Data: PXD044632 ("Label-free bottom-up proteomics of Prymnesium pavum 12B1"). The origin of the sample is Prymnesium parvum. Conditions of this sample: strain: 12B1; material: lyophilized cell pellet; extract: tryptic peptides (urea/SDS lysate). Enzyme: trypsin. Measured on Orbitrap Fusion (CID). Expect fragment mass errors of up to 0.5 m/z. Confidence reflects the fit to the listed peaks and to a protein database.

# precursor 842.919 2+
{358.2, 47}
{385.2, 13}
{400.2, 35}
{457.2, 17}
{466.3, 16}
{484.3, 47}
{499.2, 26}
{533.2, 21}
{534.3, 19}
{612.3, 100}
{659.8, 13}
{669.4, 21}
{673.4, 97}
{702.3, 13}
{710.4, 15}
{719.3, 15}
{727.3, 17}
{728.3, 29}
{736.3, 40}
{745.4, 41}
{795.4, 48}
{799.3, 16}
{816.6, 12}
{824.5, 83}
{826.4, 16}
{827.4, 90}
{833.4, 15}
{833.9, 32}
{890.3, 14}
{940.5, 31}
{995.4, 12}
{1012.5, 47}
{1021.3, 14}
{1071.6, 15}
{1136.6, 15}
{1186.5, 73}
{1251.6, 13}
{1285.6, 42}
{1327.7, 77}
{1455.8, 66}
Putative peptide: NVWVDMVPASEVKPN, probability 0.99
PTMs: none
Elemental formula: C75H117N19O23S
Calculated mass: 1683.8290 Da
Matched intensity: 55%
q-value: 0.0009
Protein: Uncharacterized protein (AB1Y20_015490, A0AB34K346)
Protein positions: 45-59
Species: Prymnesium parvum
Observed mass: 1683.823 Da
Order not fixed by the main ion series: N1-V2, V7-A9, S10-E11, P14-N15
Explained peaks: y6 = 673.4 | b12 = 1327.7 | y11 = 1186.5 | b13 = 1455.8 | y3 = 358.2 | b9 = 1012.5 | y12 = 1285.6 | b6 = 745.4 | y13++ = 736.3 | b3 = 400.2 | parent-H2O++ = 833.9 | y9 = 940.5 | b6-NH3 = 728.3 | b4 = 499.2 | b6-H2O = 727.3 | y4 = 457.2 | b7-H2O = 826.4 | y10 = 1071.6 | b9-NH3 = 995.4